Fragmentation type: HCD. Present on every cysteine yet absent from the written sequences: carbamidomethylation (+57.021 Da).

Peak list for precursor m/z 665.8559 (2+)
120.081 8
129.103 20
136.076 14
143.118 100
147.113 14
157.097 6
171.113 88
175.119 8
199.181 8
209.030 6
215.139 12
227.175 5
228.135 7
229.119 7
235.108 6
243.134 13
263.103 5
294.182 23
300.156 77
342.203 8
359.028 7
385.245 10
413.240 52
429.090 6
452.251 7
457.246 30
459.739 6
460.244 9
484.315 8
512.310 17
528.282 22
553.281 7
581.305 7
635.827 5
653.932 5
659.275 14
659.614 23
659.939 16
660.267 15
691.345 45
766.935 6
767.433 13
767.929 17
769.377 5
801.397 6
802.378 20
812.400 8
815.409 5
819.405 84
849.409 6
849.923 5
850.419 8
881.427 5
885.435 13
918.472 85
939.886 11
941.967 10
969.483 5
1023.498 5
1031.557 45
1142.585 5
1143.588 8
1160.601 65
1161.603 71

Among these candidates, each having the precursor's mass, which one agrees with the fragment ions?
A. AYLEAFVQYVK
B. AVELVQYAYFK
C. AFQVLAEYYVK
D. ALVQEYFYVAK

B
For the b and y ions, the match counts are 2 for A, 14 for B, 1 for C and 1 for D.

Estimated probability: 99%
Ion assignments: 120.081 [F immonium], 129.103 [y1-H2O], 136.076 [Y immonium], 143.118 [a2], 147.113 [y1], 171.113 [b2], 215.139 [internal EL-CO], 228.135 [internal VQ], 229.119 [internal VE], 235.108 [internal YA], 243.134 [internal EL], 294.182 [y2], 300.156 [b3], 342.203 [internal VEL], 385.245 [a4], 413.240 [b4], 457.246 [y3], 459.739 [y7++], 484.315 [a5], 512.310 [b5], 528.282 [y4], 691.345 [y5], 802.378 [y6-NH3], 819.405 [y6], 918.472 [y7], 1031.557 [y8], 1142.585 [y9-H2O], 1160.601 [y9], 1161.603 [y9 isotope]